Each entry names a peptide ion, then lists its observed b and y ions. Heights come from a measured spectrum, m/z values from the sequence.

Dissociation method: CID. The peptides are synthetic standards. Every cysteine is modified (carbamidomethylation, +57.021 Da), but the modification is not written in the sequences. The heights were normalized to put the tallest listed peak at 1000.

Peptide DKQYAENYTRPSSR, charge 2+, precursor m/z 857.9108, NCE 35
372.19[10] = b3;446.24[100] = y4;535.25[10] = b4;606.29[10] = b5;672.32[30] = y11²⁺;683.82[20] = b11²⁺;703.38[10] = y6;727.34[20] = b12²⁺
735.33[30] = b6;736.35[70] = y12²⁺;770.85[20] = b13²⁺;800.40[1000] = y13²⁺;849.37[150] = b7;980.49[50] = y8;1109.53[10] = y9;1269.59[70] = b10
1540.70[20] = b13

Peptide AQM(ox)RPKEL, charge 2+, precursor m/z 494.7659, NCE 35
200.10[163] = b2;261.14[23] = y2;347.14[70] = b3;364.70[163] = b6²⁺;389.24[47] = y3;395.22[70] = y6²⁺;429.22[1000] = b7²⁺;459.25[93] = y7²⁺
486.29[674] = y4;503.24[163] = b4;642.39[140] = y5;728.39[302] = b6;789.43[302] = y6

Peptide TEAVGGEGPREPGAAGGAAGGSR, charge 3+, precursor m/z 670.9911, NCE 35
231.10[100] = b2;302.13[140] = b3;319.17[10] = y3;376.19[60] = y4;401.20[80] = b4;447.23[60] = y5;458.22[20] = b5;464.73[160] = y12²⁺
518.27[30] = y6;542.26[30] = b11²⁺;575.29[70] = y7;590.78[20] = b12²⁺;619.29[20] = b13²⁺;632.31[210] = y8;644.29[60] = b7;654.81[110] = b14²⁺
655.83[160] = y15²⁺;684.34[300] = y16²⁺;690.33[120] = b15²⁺;701.31[30] = b8;703.35[110] = y9;718.84[70] = b16²⁺;747.35[40] = b17²⁺;748.86[70] = y17²⁺
774.39[40] = y10;777.37[220] = y18²⁺;782.87[70] = b18²⁺;805.89[1000] = y19²⁺;818.39[90] = b19²⁺;846.90[30] = b20²⁺;855.42[330] = y20²⁺;890.94[610] = y21²⁺
928.46[40] = y12;955.46[10] = y22²⁺;1083.51[70] = b11

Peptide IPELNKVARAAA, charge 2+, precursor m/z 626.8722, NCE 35
211.14[25] = b2;340.19[100] = b3;343.72[50] = y7²⁺;388.23[25] = y4;397.74[25] = b7²⁺;453.27[25] = b4;457.28[75] = y9²⁺;459.27[150] = y5
511.31[75] = b9²⁺;521.80[175] = y10²⁺;546.83[125] = b10²⁺;558.34[175] = y6;567.31[125] = b5;570.33[1000] = y11²⁺;582.35[450] = b11²⁺;686.43[125] = y7
695.41[100] = b6;794.48[150] = b7;800.47[150] = y8;865.51[150] = b8;913.56[75] = y9;1042.60[100] = y10

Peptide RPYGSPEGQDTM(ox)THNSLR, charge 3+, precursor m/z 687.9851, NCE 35
254.16[71] = b2;313.67[143] = y5²⁺;364.20[71] = y6²⁺;375.24[286] = y3;437.71[71] = y7²⁺;486.73[143] = b9²⁺;488.24[929] = y8²⁺;489.28[714] = y4
544.24[71] = b10²⁺;545.75[143] = y9²⁺;561.28[357] = b5;594.77[1000] = b11²⁺;609.78[143] = y10²⁺;626.34[571] = y5;638.29[857] = y11²⁺;668.29[357] = b12²⁺
727.38[571] = y6;751.34[143] = y13²⁺;787.37[929] = b7;823.37[71] = y15²⁺;844.39[428] = b8;874.42[286] = y7;887.88[214] = b16²⁺;944.42[500] = b17²⁺
953.42[571] = y17²⁺;972.45[214] = b9;975.47[214] = y8;1087.48[857] = b10;1090.49[214] = y9;1188.53[71] = b11

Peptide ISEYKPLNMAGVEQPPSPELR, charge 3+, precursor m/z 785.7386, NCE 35
257.65[30] = y4²⁺;288.20[70] = y2;301.17[10] = y5²⁺;330.17[10] = b3;349.70[20] = y6²⁺;398.22[430] = y7²⁺;416.23[10] = b7²⁺;417.25[30] = y3
462.25[40] = y8²⁺;473.26[30] = b8²⁺;493.23[60] = b4;514.30[150] = y4;526.77[80] = y9²⁺;538.78[30] = b9²⁺;574.29[40] = b10²⁺;576.31[40] = y10²⁺
601.33[100] = y5;602.81[90] = b11²⁺;604.82[30] = y11²⁺;621.32[100] = b5;640.34[100] = y12²⁺;652.34[180] = b12²⁺;698.38[240] = y6;705.86[70] = y13²⁺
716.86[310] = b13²⁺;718.38[130] = b6;762.88[150] = y14²⁺;795.44[1000] = y7;819.42[30] = y15²⁺;829.42[150] = b15²⁺;831.46[90] = b7;877.94[50] = b16²⁺
921.46[140] = b17²⁺;923.49[230] = y8;931.99[40] = y17²⁺;945.50[100] = b8;969.99[30] = b18²⁺;1013.52[50] = y18²⁺;1034.51[120] = b19²⁺;1052.54[140] = y9
1076.54[60] = b9;1078.05[60] = y19²⁺;1091.05[100] = b20²⁺;1121.56[40] = y20²⁺;1147.58[90] = b10;1151.61[30] = y10;1204.60[70] = b11;1208.63[40] = y11
1279.66[20] = y12;1303.67[100] = b12;1432.71[60] = b13;1560.77[120] = b14

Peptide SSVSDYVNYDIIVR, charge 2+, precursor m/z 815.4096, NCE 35
274.19[110] = y2;361.17[30] = b4;387.27[260] = y3;476.20[60] = b5;500.36[180] = y4;577.81[20] = y9²⁺;615.38[350] = y5;639.26[160] = b6
738.33[190] = b7;771.89[20] = y13²⁺;778.45[430] = y6;852.37[60] = b8;892.49[1000] = y7;991.56[720] = y8;1015.44[120] = b9;1130.46[110] = b10
1154.62[320] = y9;1243.55[200] = b11;1269.65[220] = y10;1356.63[370] = b12;1455.70[110] = b13

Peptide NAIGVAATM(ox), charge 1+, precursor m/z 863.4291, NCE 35
267.10[125] = y2;299.17[62] = b3;338.14[109] = y3;356.19[47] = b4;409.18[516] = y4;455.26[203] = b5;508.24[188] = y5;526.30[375] = b6
565.27[1000] = y6;597.34[406] = b7;678.35[906] = y7;698.38[938] = b8;749.39[141] = y8

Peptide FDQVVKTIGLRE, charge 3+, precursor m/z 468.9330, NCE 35
148.06[10] = y1;237.64[20] = y4²⁺;263.10[180] = b2;294.18[50] = y5²⁺;304.16[70] = y2;344.70[50] = y6²⁺;359.20[40] = b6²⁺;391.16[130] = b3
408.75[190] = y7²⁺;409.72[60] = b7²⁺;417.25[110] = y3;458.28[220] = y8²⁺;474.27[800] = y4;490.23[70] = b4;494.78[20] = b9²⁺;507.82[280] = y9²⁺
551.32[20] = b10²⁺;571.85[1000] = y10²⁺;587.35[200] = y5;589.30[180] = b5;629.36[360] = y11²⁺;688.40[160] = y6;717.39[70] = b6;816.49[10] = y7
818.44[90] = b7

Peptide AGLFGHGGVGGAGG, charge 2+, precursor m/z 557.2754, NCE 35
242.15[71] = b3;261.12[71] = y4;318.14[179] = y5;389.22[143] = b4;398.71[107] = b9²⁺;417.21[107] = y6;427.22[1000] = b10²⁺;436.70[179] = y11²⁺
446.24[71] = b5;455.73[107] = b11²⁺;474.23[71] = y7;491.25[571] = b12²⁺;493.25[179] = y12²⁺;519.76[607] = b13²⁺;521.76[179] = y13²⁺;531.25[107] = y8
583.30[71] = b6;668.31[71] = y9;697.34[71] = b8;725.33[286] = y10;796.41[428] = b9;853.43[179] = b10;872.40[179] = y11;910.45[179] = b11
981.49[179] = b12

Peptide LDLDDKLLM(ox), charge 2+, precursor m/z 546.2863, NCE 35
166.05[170] = y1;229.12[380] = b2;279.14[170] = y2;342.20[170] = b3;375.69[70] = y6²⁺;392.22[60] = y3;432.23[310] = y7²⁺;457.23[190] = b4
463.76[80] = b8²⁺;489.74[90] = y8²⁺;520.32[80] = y4;572.26[50] = b5;635.34[320] = y5;700.35[60] = b6;750.37[710] = y6;813.44[200] = b7
863.45[1000] = y7;926.52[610] = b8;978.48[190] = y8

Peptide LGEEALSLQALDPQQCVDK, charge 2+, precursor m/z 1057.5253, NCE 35
429.20[20] = b4;500.24[30] = b5;521.24[60] = y4;613.32[70] = b6;649.30[40] = y5;700.35[50] = b7;751.37[10] = y13²⁺;777.36[30] = y6
813.44[100] = b8;843.43[30] = y15²⁺;874.41[1000] = y7;907.95[20] = y16²⁺;941.49[160] = b9;972.47[50] = y17²⁺;989.44[780] = y8;1012.53[260] = b10
1102.52[270] = y9;1125.61[230] = b11;1173.56[430] = y10;1240.64[520] = b12;1301.62[240] = y11;1414.70[120] = y12;1465.75[40] = b14;1501.73[230] = y13
1593.81[50] = b15;1614.82[40] = y14;1685.85[10] = y15;1852.91[30] = b17;1967.94[20] = b18

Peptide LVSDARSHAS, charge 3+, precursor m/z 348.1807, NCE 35
213.16[100] = b2;314.66[330] = y6²⁺;415.69[1000] = y8²⁺;433.73[10] = b8²⁺;465.23[190] = y9²⁺

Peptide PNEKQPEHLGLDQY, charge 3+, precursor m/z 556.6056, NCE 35
182.08[96] = y1;310.14[27] = y2;469.24[14] = b4;480.73[27] = b8²⁺;536.26[397] = y9²⁺;537.27[55] = b9²⁺;538.25[27] = y4;565.78[14] = b10²⁺
597.30[14] = b5;622.33[137] = b11²⁺;679.84[384] = b12²⁺;743.87[1000] = b13²⁺;785.88[27] = y13²⁺